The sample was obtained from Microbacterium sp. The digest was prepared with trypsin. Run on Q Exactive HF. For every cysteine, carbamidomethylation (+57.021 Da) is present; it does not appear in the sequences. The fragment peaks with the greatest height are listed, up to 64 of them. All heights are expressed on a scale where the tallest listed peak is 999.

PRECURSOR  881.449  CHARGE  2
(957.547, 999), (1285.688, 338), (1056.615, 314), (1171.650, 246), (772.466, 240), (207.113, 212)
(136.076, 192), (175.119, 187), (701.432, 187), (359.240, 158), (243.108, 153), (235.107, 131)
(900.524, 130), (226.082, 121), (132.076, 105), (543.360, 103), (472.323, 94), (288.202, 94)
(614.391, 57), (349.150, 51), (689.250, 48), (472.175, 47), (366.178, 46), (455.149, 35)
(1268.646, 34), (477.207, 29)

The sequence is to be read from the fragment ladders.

In neutral form, the 2+ precursor at m/z 881.449 has a mass of 1760.883 Da.

y ions, from the C-terminus, starting at water plus a proton (19.018):
y1 175.119: +156.101 = R
y2 288.202: +113.083 = L/I
y3 359.240: +71.038 = A
y4 472.323: +113.083 = L/I
y5 543.360: +71.037 = A
y7 701.432: +158.072 = tentatively A + S, or G + T, order unknown
y8 772.466: +71.034 = A
y9 900.524: +128.058 = Q
y10 957.547: +57.023 = G
y11 1056.615: +99.068 = V
y12 1171.650: +115.035 = D
y13 1285.688: +114.038 = N
Between the last y ion and the whole peptide (MH+): 476.20 = an open gap

b ions: N-terminus first, starting mass one proton (1.007):
b2 235.107: +234.100 = tentatively A + Y, or F + S, or H + P, order unknown
b3 349.150: +114.043 = N
b4 477.207: +128.057 = Q

From these steps alone: [234.100 Da]NQNDVGQA[158.072 Da]ALALR. Mass does not tell L from I, so L stands for either.

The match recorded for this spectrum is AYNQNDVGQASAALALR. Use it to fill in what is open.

AY accounts for the 234.100 gap (calc. 234.100).
SA accounts for the 158.072 gap (calc. 158.069).
The peptide's calculated mass is 1760.881 Da.

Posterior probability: 99%
Ion assignments: 136.076 immonium Y | 175.119 y1 | 207.113 a2 | 235.107 b2 | 243.108 internal NQ | 288.202 y2 | 349.150 b3 | 359.240 y3 | 472.175 internal NQND | 472.323 y4 | 477.207 b4 | 543.360 y5 | 689.250 b6-17 | 701.432 y7 | 772.466 y8 | 900.524 y9 | 957.547 y10 | 1056.615 y11 | 1171.650 y12 | 1268.646 y13-17 | 1285.688 y13